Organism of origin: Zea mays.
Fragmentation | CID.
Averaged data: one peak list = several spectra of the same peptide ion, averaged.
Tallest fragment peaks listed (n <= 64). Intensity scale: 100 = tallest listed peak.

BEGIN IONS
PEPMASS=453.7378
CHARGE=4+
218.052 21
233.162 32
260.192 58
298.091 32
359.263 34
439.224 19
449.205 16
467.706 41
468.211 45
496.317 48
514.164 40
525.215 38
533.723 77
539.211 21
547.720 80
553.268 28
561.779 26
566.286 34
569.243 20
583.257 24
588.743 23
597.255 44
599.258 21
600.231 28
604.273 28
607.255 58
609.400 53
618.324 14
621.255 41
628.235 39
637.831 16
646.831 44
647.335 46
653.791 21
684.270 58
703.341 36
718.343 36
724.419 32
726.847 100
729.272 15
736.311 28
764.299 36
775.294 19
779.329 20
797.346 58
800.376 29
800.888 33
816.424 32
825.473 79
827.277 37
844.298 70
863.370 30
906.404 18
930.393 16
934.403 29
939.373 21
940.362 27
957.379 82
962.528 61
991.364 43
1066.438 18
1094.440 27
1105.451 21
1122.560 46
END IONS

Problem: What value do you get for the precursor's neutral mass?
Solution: Applying (m/z − 1.00728) × 4 yields 1810.922 Da.

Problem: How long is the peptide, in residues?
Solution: 15 residues in total.

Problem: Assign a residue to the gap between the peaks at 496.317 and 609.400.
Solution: The spacing comes out at 113.083. That corresponds to leucine or isoleucine (L/I), residue mass 113.084.

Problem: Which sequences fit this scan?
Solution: VLFC(cam)GLC(cam)HTDLHVIK 0.99

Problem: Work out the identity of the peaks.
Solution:
- y2, 260.192
- y3, 359.263
- y4, 496.317
- y5, 609.400
- y6, 724.419
- y7, 825.473
- y8, 962.528
- y9, 1122.560
- y9^2, 561.779
- y10^2, 618.324
- y11^2, 646.831
- y12^2, 726.847
- y13^2, 800.376
- y9-17^2, 553.268
- y11-18^2, 637.831
- int. C(cam)HTD, 514.164
- y11^2 13C, 647.335
- y13^2 13C, 800.888